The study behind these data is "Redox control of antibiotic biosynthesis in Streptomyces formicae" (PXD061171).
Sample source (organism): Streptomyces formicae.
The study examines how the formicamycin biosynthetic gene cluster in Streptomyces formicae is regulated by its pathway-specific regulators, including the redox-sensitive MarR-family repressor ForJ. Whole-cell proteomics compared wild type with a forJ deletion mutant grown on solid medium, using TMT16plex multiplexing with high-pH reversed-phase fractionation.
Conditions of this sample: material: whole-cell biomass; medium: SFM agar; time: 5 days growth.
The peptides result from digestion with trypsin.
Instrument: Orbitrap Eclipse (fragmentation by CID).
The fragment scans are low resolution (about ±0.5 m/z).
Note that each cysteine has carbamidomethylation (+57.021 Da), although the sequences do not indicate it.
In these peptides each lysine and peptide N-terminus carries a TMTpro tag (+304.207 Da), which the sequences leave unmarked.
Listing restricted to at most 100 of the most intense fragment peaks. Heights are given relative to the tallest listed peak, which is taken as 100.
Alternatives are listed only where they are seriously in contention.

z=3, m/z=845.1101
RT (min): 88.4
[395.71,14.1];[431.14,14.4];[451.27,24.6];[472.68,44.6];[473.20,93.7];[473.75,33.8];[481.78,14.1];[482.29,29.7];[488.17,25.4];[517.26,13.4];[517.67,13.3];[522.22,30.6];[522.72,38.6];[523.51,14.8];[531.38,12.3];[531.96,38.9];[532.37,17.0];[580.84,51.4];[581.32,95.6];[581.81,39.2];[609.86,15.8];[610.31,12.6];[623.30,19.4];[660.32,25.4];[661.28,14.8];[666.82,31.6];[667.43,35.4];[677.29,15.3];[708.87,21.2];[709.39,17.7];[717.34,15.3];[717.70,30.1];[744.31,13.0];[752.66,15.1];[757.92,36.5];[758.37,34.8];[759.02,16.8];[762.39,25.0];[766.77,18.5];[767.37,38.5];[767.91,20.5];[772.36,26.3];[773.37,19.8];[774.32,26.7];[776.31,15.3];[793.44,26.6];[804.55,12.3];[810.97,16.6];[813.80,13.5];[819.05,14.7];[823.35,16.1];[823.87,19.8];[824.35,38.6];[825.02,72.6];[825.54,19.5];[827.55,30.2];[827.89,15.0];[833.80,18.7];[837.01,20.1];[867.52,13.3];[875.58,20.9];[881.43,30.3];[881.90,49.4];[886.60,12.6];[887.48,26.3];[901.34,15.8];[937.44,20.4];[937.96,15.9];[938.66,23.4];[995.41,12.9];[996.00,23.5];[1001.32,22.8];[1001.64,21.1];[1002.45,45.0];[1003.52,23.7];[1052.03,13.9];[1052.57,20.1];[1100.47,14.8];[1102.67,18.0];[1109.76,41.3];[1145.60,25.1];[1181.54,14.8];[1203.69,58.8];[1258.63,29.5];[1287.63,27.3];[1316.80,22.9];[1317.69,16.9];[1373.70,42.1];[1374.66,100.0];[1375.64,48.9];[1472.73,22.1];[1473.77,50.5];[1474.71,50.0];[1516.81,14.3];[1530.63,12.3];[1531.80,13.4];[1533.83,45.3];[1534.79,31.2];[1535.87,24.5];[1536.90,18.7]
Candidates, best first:
* YAHGGATVVGDTVDLLDLDAAR | 99%
Chemical formula: C104[13C]7H178N28[15N]2O37
Calculated monoisotopic mass: 2532.3145 Da
Precursor mass error: -2.4 ppm
Explained intensity: 20%
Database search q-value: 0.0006
Organism: Streptomyces formicae
Observed mass: 2532.308 Da
Fragment annotation:
y6: 660.32
y8: 886.60
y9: 1001.64
y10: 1100.47
y12: 1316.80
y13: 1373.70
y14: 1472.73
y16^2: 837.01
y18^2: 901.34
b5^2: 395.71
b7^2: 481.78
b8^2: 531.38
b9^2: 580.84
b11^2: 666.82
b12^2: 717.70
b13^2: 767.37
b14^2: 824.35
b15^2: 881.43
b16^2: 937.44
b17^2: 995.41
b5-H2O: 772.36
y12 M+1: 1317.69